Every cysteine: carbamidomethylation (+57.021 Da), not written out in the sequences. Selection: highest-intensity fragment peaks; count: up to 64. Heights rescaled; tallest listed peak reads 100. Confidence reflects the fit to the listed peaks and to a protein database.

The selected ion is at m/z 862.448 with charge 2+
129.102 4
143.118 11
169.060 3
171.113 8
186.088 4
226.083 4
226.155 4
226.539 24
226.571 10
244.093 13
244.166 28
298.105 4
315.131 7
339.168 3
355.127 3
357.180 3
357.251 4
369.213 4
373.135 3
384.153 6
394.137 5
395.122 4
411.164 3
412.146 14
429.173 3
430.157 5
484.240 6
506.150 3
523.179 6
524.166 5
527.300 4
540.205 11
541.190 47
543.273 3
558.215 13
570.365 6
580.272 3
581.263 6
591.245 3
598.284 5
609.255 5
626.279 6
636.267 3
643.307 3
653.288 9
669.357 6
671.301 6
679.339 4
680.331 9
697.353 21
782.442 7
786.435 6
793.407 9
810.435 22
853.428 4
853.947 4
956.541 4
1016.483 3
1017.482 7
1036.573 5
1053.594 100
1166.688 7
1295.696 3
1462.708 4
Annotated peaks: y2 +PK (244.17) | y3 +L (357.25) | y5 +NV (570.37) | y7 +TD (786.44) | y9 +GL (956.54) | y10 +P (1053.59) | y10 2+ (527.30) | y11 +I (1166.69) | b2 +QG (186.09) | b3 +E (315.13) | b4 +N (429.17) | b5 +E (558.22) | b6 +I (671.30) | y1-H2O (129.10) | y2-H2O (226.16) | y10-NH3 (1036.57) | b2-NH3 (169.06) | b3-NH3 (298.11) | b4-H2O (411.16) | b4-NH3 (412.15) | b5-H2O (540.21) | b5-NH3 (541.19) | b6-H2O (653.29) | b14-H2O (1462.71) | a6 (643.31) | internal GL-CO (143.12) | internal GL (171.11) | internal EN-H2O (226.08) | internal EN (244.09) | internal NEI-H2O (339.17) | internal ENE-H2O (355.13) | internal NEI (357.18) | internal PGLT (369.21) | internal ENE (373.14) | internal GENE (430.16) | internal PGLTD (484.24) | internal PGLTDN (598.28)
Best candidate: QGENEIPGLTDNVLPK (almost certain, 99%)
Mods: none | Elemental formula: C74H122N20O27 | Calculated monoisotopic mass: 1722.8788 Da | Share of listed intensity explained: 66% | Cleavages seen: 10 of 15 | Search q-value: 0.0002 | Protein: 40S ribosomal protein S6 (FOMPIDRAFT_1022987, S8FVF2) | Location: 116-131 | Precursor neutral mass: 1722.881 Da

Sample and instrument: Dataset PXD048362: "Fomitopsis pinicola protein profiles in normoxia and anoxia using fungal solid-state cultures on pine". Source organism: Fomitopsis pinicola. Enzymatic digestion was performed using trypsin. These spectra were measured on Orbitrap Exploris 480.